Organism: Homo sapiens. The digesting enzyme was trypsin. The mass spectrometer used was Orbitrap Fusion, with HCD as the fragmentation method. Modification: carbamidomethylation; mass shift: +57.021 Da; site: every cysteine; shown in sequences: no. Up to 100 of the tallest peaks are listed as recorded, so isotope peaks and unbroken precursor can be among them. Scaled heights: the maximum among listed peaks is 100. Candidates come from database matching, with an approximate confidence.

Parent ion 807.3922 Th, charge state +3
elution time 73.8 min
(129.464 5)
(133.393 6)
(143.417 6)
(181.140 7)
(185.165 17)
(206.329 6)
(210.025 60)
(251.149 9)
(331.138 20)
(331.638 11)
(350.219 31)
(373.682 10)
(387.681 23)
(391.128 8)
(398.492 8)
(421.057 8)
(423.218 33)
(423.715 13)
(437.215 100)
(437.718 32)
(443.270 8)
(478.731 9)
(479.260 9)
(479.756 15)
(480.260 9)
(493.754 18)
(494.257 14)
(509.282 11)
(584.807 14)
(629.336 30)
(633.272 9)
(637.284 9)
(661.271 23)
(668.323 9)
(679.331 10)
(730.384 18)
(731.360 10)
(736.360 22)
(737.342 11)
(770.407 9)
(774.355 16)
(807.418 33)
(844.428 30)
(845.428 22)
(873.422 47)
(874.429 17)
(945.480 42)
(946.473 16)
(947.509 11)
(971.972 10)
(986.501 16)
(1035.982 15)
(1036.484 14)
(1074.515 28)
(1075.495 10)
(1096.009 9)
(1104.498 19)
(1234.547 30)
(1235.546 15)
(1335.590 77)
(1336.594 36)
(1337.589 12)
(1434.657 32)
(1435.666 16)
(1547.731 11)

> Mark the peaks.
ion	m/z
y1 +R(+6.02)	181.140
y3 +VY	443.270
y5 +GE	629.336
y6 +T	730.384
y7 +N	844.428
y8 +T	945.480
y9 +E	1074.515
y10 +C	1234.547
y11 +T	1335.590
y12 +V	1434.657
y13 +I	1547.731
y18²⁺	1035.982
y19²⁺ +H	1104.498
b3 +VLH	350.219
b4 +E	479.260
b6 +AE	679.331
b7 +G	736.360
b8 +H	873.422
b8²⁺	437.215
b9 +I	986.501
b9²⁺	493.754
y19-NH3²⁺	1096.009
b11-H2O²⁺	584.807
a2	185.165
a8	845.428
internal-LH	251.149
internal-TCE	391.128
b8²⁺ 13C	437.718
b9²⁺ 13C	494.257
b8 13C	874.429
y18²⁺ 13C	1036.484
y10 13C	1235.546
y11 13C	1336.594
y11 13C2	1337.589
y12 13C	1435.666

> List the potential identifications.
VLHEAEGHIVTCETNTGEVYR(+6.02)
Certainty: 99%

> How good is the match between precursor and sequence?
Calc. m/z 807.3917, error +0.6 ppm.